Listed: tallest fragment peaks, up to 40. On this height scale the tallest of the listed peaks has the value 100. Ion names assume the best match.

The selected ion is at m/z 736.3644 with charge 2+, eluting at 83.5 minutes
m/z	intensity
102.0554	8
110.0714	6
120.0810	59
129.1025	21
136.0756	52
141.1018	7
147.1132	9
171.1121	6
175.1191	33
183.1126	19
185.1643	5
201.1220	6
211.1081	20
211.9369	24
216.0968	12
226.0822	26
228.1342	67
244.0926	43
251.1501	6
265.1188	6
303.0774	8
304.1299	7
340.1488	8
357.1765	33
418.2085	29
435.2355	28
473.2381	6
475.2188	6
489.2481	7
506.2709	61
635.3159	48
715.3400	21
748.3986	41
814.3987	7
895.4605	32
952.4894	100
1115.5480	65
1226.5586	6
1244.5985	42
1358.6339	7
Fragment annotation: 175.1191 -> y1+, 435.2355 -> y3+, 506.2709 -> y4+, 635.3159 -> y5+, 748.3986 -> y6+, 895.4605 -> y7+, 952.4894 -> y8+, 1115.5480 -> y9+, 1244.5985 -> y10+, 1358.6339 -> y11+, 228.1342 -> b2+, 357.1765 -> b3+, 418.2085 -> y3-NH3+, 489.2481 -> y4-NH3+, 211.1081 -> b2-NH3+, 340.1488 -> b3-NH3+, 216.0968 -> NQ[Deamidated]-CO internal, 244.0926 -> NQ[Deamidated] internal, 102.0554 -> imm. E, 120.0810 -> imm. F, 136.0756 -> imm. Y
Peptide call: INQ[Deamidated]YGFIEAPYR, almost certain
Monoisotopic mass: 1470.7143 Da
Bond coverage: 10 of 11

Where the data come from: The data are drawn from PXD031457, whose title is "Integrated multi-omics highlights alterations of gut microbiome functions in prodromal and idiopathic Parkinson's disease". Multi-omics study (metagenomics, metatranscriptomics, metabolomics and metaproteomics) of fecal microbiomes from people with Parkinson's disease, people with idiopathic REM sleep behaviour disorder (a prodrome of Parkinson's disease) and healthy controls. These runs are label-free metaproteomics of stool samples, aimed at functional differences of the gut microbiome between the groups. Sample conditions: organism: human gut metagenome; material: feces. Digest: trypsin. The data come from Q Exactive HF.